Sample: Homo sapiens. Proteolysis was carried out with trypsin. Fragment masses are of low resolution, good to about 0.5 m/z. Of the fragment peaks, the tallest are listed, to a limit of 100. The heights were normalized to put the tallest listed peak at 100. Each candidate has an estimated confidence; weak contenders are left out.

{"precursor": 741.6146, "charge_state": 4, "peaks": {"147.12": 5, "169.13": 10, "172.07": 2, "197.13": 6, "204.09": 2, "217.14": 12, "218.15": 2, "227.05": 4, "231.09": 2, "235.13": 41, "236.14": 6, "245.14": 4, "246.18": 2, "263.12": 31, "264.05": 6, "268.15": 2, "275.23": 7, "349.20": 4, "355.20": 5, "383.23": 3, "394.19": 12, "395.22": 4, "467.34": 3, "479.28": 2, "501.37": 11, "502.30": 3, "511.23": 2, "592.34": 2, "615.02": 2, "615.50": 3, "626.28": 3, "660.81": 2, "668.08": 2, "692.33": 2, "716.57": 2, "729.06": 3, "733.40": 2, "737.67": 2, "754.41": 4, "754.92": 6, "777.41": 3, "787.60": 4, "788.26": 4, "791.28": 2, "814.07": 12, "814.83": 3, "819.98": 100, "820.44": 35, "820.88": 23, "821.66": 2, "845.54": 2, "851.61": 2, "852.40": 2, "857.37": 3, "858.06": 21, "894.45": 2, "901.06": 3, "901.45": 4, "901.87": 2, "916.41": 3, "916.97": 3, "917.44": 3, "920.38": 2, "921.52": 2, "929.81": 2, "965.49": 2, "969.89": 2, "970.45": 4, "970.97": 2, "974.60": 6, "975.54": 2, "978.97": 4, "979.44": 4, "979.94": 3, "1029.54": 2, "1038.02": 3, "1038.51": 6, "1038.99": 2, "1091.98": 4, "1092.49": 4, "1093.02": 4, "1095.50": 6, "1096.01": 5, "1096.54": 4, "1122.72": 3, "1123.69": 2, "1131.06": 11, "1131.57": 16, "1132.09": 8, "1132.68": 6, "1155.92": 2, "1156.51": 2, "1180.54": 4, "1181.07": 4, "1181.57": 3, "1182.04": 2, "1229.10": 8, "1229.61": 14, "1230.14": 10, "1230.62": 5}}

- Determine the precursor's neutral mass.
  Using (m/z − 1.00728) × 4, the mass is 2962.429 Da.

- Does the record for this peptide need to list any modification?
  Yes, it is modified: carbamidomethylation on C12.

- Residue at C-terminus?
  It is lysine (K).

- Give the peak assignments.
  m/z 147.12: y1 +K
m/z 275.23: y2 +K
m/z 501.37: y4 +PE
m/z 974.60: y9
m/z 1038.02: y17^2+
m/z 1095.50: y18^2+ +D
m/z 1131.06: y19^2+ +A
m/z 1180.54: y20^2+ +V
m/z 1229.10: y21^2+ +P
m/z 819.98: y21^3+
m/z 263.12: b2 +YV
m/z 394.19: b3 +M
m/z 245.14: b2-H2O
m/z 235.13: a2
m/z 814.07: y21-H2O^3+ or y21-NH3^3+
m/z 395.22: b3 13C
m/z 502.30: y4 13C
m/z 975.54: y9 13C

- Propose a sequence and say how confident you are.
  YVMLPVADQDQC[Carbamidomethyl]IRHYEGSTVPEKK, probability 0.99

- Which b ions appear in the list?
  b2 and b3.